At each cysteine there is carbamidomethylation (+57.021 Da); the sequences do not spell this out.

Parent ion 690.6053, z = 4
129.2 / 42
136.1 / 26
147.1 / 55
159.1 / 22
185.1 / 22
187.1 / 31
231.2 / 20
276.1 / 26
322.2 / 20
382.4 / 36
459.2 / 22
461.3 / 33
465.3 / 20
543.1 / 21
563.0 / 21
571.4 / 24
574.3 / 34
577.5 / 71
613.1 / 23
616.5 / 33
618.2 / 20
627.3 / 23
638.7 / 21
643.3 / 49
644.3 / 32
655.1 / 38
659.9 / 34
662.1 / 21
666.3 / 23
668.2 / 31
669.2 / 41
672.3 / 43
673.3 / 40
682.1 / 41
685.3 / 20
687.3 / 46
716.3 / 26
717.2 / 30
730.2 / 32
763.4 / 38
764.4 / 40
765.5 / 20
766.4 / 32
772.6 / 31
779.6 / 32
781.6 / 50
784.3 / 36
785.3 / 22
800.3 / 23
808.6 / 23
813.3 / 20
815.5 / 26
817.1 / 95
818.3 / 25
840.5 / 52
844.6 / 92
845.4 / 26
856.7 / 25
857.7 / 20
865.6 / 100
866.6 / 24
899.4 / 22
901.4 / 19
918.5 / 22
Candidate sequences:
  EESNTKIDLPAENSNSETIIITGKR	0.99
Formula: C115H195N33O45
Calculated monoisotopic mass: 2758.3985 Da
Mass error: -2.3 ppm
Share of listed intensity explained: 30%
Bonds covered: 11 of 24
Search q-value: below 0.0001
Protein: Vigilin (Hdlbp, Q8VDJ3)
Protein positions: 609-633
Organism: Mus musculus
Precursor neutral mass: 2758.392 Da
Ion assignments: 865.6 [y16++ or b16++]; 817.1 [y15++]; 577.5 [y16+++]; 781.6 [y14++]; 687.3 [y6+]; 574.3 [y5+]; 659.9 [y12++]; 616.5 [y11++]; 461.3 [y4+]; 717.2 [y13++]; 459.2 [b8++]; 899.4 [b8-H2O+]; 543.1 [b5-H2O+]; 231.2 [a2+ or y4++]; 901.4 [y8+]

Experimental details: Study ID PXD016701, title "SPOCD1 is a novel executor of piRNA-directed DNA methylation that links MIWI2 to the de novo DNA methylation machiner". The sample is from Mus musculus. The peptides come from proteins digested with trypsin. Setup: Orbitrap Fusion Lumos, HCD. Fragments were measured at unit resolution, so match them within 0.5 m/z.